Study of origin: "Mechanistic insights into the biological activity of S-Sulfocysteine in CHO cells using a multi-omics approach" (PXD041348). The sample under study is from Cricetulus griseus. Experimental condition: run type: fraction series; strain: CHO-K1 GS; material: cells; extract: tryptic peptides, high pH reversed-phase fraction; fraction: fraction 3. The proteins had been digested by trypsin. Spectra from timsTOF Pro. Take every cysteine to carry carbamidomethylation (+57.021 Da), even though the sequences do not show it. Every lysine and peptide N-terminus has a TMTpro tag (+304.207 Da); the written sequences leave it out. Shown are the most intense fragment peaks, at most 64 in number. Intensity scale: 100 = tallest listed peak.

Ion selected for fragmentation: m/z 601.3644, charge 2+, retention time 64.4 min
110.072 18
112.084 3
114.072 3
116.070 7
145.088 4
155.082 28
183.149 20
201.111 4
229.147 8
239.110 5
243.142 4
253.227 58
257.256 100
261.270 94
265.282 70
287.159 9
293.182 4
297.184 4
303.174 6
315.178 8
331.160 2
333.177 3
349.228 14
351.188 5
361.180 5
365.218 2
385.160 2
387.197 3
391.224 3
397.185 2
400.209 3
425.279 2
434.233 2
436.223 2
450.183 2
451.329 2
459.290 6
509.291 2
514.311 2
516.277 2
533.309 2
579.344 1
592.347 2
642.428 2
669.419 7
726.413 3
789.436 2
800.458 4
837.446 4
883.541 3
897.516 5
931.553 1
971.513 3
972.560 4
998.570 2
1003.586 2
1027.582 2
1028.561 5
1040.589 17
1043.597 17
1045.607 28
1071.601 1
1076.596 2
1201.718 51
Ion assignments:
434.23	y4
533.31	y5 +V
800.46	y8 +GPI
459.29	b2 +PG
669.42	b4 +PI
516.28	y5-NH3
315.18	y6-NH3++
726.41	y7-NH3
592.35	precursor-H2O++
1201.72	precursor
Plausible peptides:
1. PGPIVGTTR, 70%